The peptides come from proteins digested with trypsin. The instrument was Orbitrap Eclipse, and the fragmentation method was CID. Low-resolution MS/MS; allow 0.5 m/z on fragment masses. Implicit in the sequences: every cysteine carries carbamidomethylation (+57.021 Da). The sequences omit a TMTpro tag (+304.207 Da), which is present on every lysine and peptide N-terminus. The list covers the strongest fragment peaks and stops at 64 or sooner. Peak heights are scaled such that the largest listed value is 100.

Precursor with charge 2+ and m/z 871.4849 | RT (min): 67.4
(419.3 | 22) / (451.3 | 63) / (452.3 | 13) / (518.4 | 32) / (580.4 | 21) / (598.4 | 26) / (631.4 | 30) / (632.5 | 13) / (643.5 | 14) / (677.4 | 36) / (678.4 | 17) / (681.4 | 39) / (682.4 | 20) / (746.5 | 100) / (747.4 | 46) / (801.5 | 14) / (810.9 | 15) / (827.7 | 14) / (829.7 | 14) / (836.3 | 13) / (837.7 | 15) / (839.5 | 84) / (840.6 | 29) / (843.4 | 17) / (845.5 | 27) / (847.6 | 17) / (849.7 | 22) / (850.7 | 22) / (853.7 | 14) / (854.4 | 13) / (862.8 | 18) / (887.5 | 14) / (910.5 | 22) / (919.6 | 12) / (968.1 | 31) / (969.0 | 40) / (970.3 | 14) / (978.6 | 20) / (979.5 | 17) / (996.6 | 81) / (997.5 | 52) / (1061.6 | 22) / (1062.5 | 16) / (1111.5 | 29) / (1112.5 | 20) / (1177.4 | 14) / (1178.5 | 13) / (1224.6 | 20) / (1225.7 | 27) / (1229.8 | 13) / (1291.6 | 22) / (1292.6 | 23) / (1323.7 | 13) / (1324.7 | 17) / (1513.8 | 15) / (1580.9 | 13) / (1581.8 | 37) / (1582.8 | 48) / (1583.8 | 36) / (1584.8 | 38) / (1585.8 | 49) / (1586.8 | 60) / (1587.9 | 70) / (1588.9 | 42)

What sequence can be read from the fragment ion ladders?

For precursor m/z 871.4849 and charge 2+: neutral mass 1740.955 Da.

From a start of water plus a proton (19.018), the y ions read from the C-terminal end:
y1 451.3: +432.3 = K(+304.21)
y2 580.4: +129.1 = E
y3 681.4: +101.0 = T
y5 996.6: +315.2 = possibly E + W (order not shown)
y6 1111.5: +114.9 = D
y7 1224.6: +113.1 = L/I
y8 1323.7: +99.1 = V
Whole peptide (MH+) minus the last y ion: 418.3 = N with the terminal +304.21

b ladder, read from the N-terminal end, beginning with a proton (1.007):
b1 419.3: +418.3 = N with the terminal +304.21
b2 518.4: +99.1 = V
b3 631.4: +113.0 = L/I
b4 746.5: +115.1 = D
b6 1061.6: +315.1 = possibly E + W (order not shown)
b8 1291.6: +230.0 = possibly D + D, or E + T, or M + V (order not shown)
(MH+ - H2O) less the final b ion: 432.4 = K(+304.21)

What the steps support is NVLD[gap 315.1]TEK; they leave the rest open. Each L may be isoleucine.

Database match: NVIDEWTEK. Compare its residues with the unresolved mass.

Gap 315.1 -> EW (315.122)
The whole peptide comes to 1740.954 Da, against 1740.955 measured.

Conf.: 99%
Ion assignments: 451.3 [y1], 580.4 [y2], 681.4 [y3], 996.6 [y5], 1111.5 [y6], 1224.6 [y7], 1323.7 [y8], 419.3 [b1], 518.4 [b2], 631.4 [b3], 746.5 [b4], 1061.6 [b6], 1291.6 [b8], 978.6 [y5-H2O], 862.8 [parent-H2O^2], 452.3 [y1 M+1], 632.5 [b3 M+1], 682.4 [y3 M+1], 747.4 [b4 M+1], 997.5 [y5 M+1], 1062.5 [b6 M+1], 1112.5 [y6 M+1], 1292.6 [b8 M+1]